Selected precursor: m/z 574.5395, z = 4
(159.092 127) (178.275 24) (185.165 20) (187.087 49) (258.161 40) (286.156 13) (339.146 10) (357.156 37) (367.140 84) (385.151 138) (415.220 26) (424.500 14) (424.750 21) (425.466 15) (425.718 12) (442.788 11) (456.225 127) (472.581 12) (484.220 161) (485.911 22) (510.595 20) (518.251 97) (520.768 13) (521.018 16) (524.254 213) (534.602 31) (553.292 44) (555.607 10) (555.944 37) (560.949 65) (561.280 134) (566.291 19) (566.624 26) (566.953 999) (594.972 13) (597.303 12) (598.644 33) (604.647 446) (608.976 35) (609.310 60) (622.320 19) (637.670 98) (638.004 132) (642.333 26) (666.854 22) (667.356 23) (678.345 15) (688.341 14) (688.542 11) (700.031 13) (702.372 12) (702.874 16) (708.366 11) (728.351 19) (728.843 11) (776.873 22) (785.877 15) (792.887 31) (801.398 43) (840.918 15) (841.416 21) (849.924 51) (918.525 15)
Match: [Gln->pyro-Glu]-QSWVLPGEEANSRFRHRDK [fairly confident]
Calculated monoisotopic mass: 2294.1305 Da
Mass error: -0.7 ppm
Share of listed intensity explained: 66%
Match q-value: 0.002
Measured neutral mass: 2294.129 Da
Ions assigned: 708.366 -> y(11)++; 472.581 -> y(11)+++; 801.398 -> y(13)++; 534.602 -> y(13)+++; 849.924 -> y(14)++; 566.953 -> y(14)+++; 604.647 -> y(15)+++; 637.670 -> y(16)+++; 385.151 -> b(3); 484.220 -> b(4); 597.303 -> b(5); 840.918 -> y(14)-H2O++; 841.416 -> y(14)-NH3++; 367.140 -> b(3)-H2O; 357.156 -> a(3); 456.225 -> a(4); 258.161 -> internal WV-CO; 286.156 -> internal WV; 159.092 -> imm. W; 638.004 -> y(16)+++ iso1

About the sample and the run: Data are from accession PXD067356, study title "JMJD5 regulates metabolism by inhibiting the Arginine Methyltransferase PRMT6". Organisms in this study: Homo sapiens and Mus musculus. PAC digest on HILIC beads (KingFisher) with trypsin; nanoLC on 25 cm Aurora C18 column, 70 min gradient; Orbitrap Fusion Lumos, DIA mode (45 windows). The sample: genotype: JMJD5 wild type. Proteolysis was carried out with trypsin. The instrument in this experiment was Orbitrap Fusion Lumos; ions were fragmented by HCD.